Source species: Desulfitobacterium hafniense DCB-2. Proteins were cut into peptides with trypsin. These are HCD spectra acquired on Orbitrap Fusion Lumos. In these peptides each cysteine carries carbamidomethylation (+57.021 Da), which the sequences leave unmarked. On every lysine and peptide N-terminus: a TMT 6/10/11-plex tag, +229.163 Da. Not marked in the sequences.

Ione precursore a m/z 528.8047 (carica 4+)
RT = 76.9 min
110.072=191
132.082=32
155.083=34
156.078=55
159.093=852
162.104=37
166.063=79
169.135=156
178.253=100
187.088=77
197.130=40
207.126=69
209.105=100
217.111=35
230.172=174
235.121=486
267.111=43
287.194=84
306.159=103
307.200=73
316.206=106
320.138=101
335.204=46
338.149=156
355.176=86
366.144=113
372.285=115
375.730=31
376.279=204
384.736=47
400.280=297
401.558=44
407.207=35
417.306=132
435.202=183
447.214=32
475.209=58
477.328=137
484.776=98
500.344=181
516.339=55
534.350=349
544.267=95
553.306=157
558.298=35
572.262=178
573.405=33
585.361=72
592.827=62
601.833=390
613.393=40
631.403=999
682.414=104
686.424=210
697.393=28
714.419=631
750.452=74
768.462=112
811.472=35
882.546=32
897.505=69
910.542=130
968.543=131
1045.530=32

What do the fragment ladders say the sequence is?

Precursor m/z 528.8047 at 4+ works out to 2111.190 Da neutral mass.

y fragments, read from the C-terminus, starting with one water and one proton (19.018):
y1 376.279: +357.261 = K(+229.16)
y2 477.328: +101.049 = T
y3 534.350: +57.022 = G
y4 631.403: +97.053 = P
y5 768.462: +137.059 = H
y6 897.505: +129.043 = E
y7 968.543: +71.038 = A
Gap from the last y ion to MH+: 1143.65 = a stretch of undetermined residues

We read the b series from the N-terminus, starting from a proton (1.007):
b1 287.194: +286.187 = G with the terminal +229.16
b2 400.280: +113.086 = L/I
b4 714.419: +314.139 = a mass that would fit Q + W
b5 811.472: +97.053 = P
b6 910.542: +99.070 = V

From b 910.542, y 968.543 and the neutral mass: 234.12 = a mass that would fit A + Y, or F + S, or H + P

From these steps alone: GL<314.139>PV<234.12>AEHPGTK. L stands for leucine or isoleucine, which have the same mass.

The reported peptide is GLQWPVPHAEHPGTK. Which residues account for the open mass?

314.139: QW, 314.138 by calculation
234.12: PH, 234.112 by calculation
Its calculated mass is 2111.168 Da, and the precursor gives 2111.190.

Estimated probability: 99%
Fragment assignments:
immonium H 110.072
int(PG) 155.083
immonium W 159.093
int(PV-CO) 169.135
int(PV) 197.130
int(PH-CO) 207.126
int(HA) 209.105
whole tag 230.172
int(PH) 235.121
int(EH) 267.111
b_1 287.194
int(PHA) 306.159
y_4-H2O++ 307.200
y_4++ 316.206
int(HAE-H2O) 320.138
int(HAE) 338.149
a_2 372.285
y_5-H2O++ 375.730
y_1 376.279
y_5++ 384.736
b_2 400.280
y_9+++ 401.558
int(PHAE) 435.202
int(HAEH) 475.209
y_2 477.328
y_7++ 484.776
a_3 500.344
y_3-H2O 516.339
y_3 534.350
y_8++ 553.306
int(PHAEH) 572.262
y_9-H2O++ 592.827
y_9++ 601.833
y_4-H2O 613.393
y_4 631.403
a_4 686.424
b_4-NH3 697.393
b_4 714.419
y_5-H2O 750.452
y_5 768.462
b_5 811.472
a_6 882.546
y_6 897.505
b_6 910.542
y_7 968.543